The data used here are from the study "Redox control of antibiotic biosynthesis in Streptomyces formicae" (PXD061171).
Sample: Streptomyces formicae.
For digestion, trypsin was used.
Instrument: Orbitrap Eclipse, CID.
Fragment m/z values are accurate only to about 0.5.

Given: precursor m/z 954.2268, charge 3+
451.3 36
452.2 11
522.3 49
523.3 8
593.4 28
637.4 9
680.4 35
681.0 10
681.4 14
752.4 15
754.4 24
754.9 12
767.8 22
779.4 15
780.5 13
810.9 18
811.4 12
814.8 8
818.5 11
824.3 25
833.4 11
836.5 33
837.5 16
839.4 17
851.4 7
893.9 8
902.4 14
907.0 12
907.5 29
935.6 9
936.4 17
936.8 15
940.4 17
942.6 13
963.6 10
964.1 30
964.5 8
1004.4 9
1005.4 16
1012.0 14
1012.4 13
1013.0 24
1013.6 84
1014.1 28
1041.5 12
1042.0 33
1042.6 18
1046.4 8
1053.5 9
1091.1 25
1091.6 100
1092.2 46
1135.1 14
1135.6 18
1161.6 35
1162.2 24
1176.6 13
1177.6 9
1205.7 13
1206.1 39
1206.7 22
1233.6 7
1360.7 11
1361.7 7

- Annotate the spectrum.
  y1 = 451.3; y1+i = 452.2; y2 = 522.3; y2+i = 523.3; y3 = 593.4; y4 = 680.4; y12^2 = 681.0; y5 = 779.4; y15^2 or b15^2 = 814.8; b5 or y6-H2O = 818.5; y6 = 836.5; y6+i = 837.5; b17^2 = 907.0; y7 = 935.6; b18^2 = 963.6; b19^2 = 1013.6; b20^2 = 1042.0; b21^2 = 1091.6; b22^2 = 1135.1; y9 = 1161.6; b9 = 1176.6; b9+i = 1177.6; b24^2 = 1206.1; b10 = 1233.6; y12 = 1360.7; y12+i = 1361.7

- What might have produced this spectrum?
  [TMTpro]-DLDGISVTAGPGLAGALLVGVSAAK[TMTpro]
Confidence: 99%

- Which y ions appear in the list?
  y1, y2, y3, y4, y5, y6, y7, y9 and y12.